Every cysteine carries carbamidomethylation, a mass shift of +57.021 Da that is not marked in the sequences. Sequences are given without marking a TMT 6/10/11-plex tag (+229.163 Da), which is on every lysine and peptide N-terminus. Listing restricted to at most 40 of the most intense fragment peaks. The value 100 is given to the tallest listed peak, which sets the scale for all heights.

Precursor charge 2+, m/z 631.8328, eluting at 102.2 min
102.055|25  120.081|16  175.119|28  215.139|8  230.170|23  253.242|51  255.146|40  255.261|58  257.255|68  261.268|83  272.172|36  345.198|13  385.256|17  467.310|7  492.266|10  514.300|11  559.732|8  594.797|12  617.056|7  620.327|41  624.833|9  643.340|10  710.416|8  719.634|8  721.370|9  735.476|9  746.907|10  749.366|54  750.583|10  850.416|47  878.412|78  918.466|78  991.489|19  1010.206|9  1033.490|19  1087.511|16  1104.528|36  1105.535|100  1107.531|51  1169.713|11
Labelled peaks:
y1 +R 175.119
y2 +P 272.172
y3 +I 385.256
y4 +E 514.300
y5 +E 643.340
y7 +FQ 918.466
b1 +D 345.198
b2 +F 492.266
b3 +Q 620.327
b4 +E 749.366
b5 +E 878.412
b6 +I 991.489
y2-NH3 255.146
a4 721.370
a5 850.416
E immonium 102.055
F immonium 120.081
whole tag 230.170
Likeliest peptide: DFQEEIPR, 99%
Protein's organism: Mytilus galloprovincialis
Residues the ladder does not order: none

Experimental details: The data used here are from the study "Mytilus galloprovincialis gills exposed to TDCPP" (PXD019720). Species: Mytilus galloprovincialis. Protease: trypsin. Spectra were acquired on LTQ Orbitrap Elite.